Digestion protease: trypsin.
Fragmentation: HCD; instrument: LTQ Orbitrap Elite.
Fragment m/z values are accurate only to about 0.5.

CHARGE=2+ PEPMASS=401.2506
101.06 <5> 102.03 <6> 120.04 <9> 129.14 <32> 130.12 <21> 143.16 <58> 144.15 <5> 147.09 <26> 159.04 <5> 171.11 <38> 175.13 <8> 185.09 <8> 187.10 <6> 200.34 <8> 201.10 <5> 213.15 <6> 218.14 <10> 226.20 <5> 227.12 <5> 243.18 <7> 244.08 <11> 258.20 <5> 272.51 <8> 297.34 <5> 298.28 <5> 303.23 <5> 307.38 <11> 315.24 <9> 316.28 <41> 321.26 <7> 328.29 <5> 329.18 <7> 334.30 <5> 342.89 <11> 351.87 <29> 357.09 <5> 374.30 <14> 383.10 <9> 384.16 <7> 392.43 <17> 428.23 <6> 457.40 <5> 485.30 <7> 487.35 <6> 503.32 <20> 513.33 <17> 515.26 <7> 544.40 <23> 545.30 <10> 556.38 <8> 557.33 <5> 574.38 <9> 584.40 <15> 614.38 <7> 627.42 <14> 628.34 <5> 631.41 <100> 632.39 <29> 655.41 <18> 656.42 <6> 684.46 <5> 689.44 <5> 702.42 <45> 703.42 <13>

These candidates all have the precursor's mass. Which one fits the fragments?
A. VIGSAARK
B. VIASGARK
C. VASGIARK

C fits best. Number of matched b and y ions: 10 for A, 9 for B and 17 for C.

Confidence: 0.99
Annotation: 129.14 is y(1)-H2O | 143.16 is a(2) | 147.09 is y(1) | 171.11 is b(2) | 258.20 is b(3) | 303.23 is y(2) | 315.24 is b(4) | 316.28 is y(6)++ | 351.87 is y(7)++ | 374.30 is y(3) | 392.43 is precursor-H2O++ | 428.23 is b(5) | 487.35 is y(4) | 544.40 is y(5) | 545.30 is y(5) M+1 | 614.38 is y(6)-NH3 | 627.42 is a(7) | 631.41 is y(6) | 632.39 is y(6) M+1 | 655.41 is b(7) | 656.42 is b(7) M+1 | 684.46 is y(7)-H2O | 702.42 is y(7) | 703.42 is y(7) M+1